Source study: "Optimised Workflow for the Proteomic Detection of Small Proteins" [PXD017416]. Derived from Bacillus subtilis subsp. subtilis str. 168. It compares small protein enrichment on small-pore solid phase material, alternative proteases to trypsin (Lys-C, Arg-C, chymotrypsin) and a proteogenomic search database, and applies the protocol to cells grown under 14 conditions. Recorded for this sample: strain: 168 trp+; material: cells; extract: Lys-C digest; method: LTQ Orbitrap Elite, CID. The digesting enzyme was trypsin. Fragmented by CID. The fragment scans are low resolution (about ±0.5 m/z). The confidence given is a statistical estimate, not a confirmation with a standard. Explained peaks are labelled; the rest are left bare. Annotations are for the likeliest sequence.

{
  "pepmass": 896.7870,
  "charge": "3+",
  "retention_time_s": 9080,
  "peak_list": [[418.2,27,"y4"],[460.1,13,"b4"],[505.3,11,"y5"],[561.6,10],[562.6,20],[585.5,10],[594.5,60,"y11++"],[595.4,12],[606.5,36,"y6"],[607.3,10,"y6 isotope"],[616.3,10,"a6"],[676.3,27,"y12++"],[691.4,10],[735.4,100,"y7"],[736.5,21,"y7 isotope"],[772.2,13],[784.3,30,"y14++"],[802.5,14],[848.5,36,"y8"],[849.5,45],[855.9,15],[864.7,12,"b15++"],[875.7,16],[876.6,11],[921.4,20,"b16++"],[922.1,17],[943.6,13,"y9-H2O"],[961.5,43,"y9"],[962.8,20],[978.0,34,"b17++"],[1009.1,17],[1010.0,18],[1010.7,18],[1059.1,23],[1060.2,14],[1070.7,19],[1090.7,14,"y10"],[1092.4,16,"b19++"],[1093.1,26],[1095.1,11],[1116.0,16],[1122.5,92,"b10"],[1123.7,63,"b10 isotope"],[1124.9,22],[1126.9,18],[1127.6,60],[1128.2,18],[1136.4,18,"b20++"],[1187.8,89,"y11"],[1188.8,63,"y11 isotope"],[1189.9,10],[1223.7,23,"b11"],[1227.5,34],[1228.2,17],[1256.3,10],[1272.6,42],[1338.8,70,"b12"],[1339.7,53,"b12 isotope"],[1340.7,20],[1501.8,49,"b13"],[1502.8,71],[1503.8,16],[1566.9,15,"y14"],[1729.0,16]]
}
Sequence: [+43.0058]-DMAVLADHLITDYPEILETSSIAK (uncertain)
Observed mass: 2687.339 Da